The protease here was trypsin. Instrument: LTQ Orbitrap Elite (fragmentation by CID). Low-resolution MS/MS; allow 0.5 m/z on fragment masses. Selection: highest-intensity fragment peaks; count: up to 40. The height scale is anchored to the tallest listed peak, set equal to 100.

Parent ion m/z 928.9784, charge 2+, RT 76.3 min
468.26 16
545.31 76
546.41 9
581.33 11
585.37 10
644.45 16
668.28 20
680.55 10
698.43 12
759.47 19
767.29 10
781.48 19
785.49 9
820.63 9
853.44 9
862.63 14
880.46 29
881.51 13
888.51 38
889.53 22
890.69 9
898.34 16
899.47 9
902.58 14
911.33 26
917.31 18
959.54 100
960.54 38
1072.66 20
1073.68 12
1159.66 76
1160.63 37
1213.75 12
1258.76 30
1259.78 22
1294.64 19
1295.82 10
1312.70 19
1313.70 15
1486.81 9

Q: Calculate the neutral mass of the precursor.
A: The calculation (m/z − 1.00728) × 2 returns 1855.942 Da.

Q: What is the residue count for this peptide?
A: Residue count: 18.

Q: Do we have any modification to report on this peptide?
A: No reportable modification.

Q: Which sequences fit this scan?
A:
  EGAIDIVSIAEDVPAETK	almost certain, 99%

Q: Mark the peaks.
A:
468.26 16 b5-H2O
545.31 76 y5
546.41 9 y5 isotope
581.33 11 b6-H2O
585.37 10 ?
644.45 16 y6
668.28 20 ?
680.55 10 b7-H2O
698.43 12 b7
759.47 19 y7
767.29 10 ?
781.48 19 ?
785.49 9 b8
820.63 9 ?
853.44 9 ?
862.63 14 ?
880.46 29 b9-H2O
881.51 13 b9-H2O isotope
888.51 38 y8
889.53 22 y8 isotope
890.69 9 ?
898.34 16 ?
899.47 9 ?
902.58 14 ?
911.33 26 ?
917.31 18 ?
959.54 100 y9
960.54 38 y9 isotope
1072.66 20 y10
1073.68 12 y10 isotope
1159.66 76 y11
1160.63 37 y11 isotope
1213.75 12 b12
1258.76 30 y12
1259.78 22 y12 isotope
1294.64 19 b13-H2O
1295.82 10 b13-H2O isotope
1312.70 19 b13
1313.70 15 b13 isotope
1486.81 9 y14

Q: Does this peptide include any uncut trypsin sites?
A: There are none.